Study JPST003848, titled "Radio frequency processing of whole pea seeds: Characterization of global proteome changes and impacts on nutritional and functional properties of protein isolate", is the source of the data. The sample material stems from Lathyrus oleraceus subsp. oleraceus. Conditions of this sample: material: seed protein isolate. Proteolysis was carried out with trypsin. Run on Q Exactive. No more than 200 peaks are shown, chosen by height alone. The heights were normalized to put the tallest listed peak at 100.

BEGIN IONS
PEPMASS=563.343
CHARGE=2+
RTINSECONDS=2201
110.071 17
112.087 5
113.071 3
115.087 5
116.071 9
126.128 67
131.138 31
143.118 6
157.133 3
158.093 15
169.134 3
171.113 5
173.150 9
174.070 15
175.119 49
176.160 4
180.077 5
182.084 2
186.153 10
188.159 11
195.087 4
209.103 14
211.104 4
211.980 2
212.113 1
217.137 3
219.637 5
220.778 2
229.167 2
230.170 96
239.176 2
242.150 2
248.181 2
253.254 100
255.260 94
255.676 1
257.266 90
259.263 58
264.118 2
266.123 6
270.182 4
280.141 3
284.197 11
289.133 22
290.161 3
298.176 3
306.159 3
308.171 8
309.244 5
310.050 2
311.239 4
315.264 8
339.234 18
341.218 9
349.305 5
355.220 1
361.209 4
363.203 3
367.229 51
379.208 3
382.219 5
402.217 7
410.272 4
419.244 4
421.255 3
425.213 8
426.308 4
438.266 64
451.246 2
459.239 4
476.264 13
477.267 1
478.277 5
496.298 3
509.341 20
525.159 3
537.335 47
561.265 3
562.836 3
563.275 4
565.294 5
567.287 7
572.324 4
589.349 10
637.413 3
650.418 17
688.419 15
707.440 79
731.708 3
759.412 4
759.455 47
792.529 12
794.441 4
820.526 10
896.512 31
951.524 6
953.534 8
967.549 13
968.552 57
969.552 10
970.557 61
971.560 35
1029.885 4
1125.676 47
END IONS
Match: [TMT6plex]-HAVLGLMR - 0.70 / [TMT6plex]-HAVIGLMR - 0.30
Peak annotations for the first candidate: 110.071 is Imm-H; 112.087 is Imm-R-NH3; 126.128 is reporter; 131.138 is reporter; 158.093 is y1-NH3; 175.119 is y1; 230.170 is whole tag; 270.182 is int VLG; 284.197 is int AVL; 289.133 is y2-NH3; 306.159 is y2; 339.234 is a1; 341.218 is int AVLG; 367.229 is b1; 402.217 is y3-NH3; 410.272 is a2; 419.244 is y3; 438.266 is b2; 459.239 is y4-NH3; 476.264 is y4; 477.267 is y4 isotope; 509.341 is a3; 537.335 is b3; 572.324 is y5-NH3; 589.349 is y5; 650.418 is b4; 688.419 is y6; 707.440 is b5; 759.455 is y7; 792.529 is a6; 820.526 is b6; 1125.676 is prec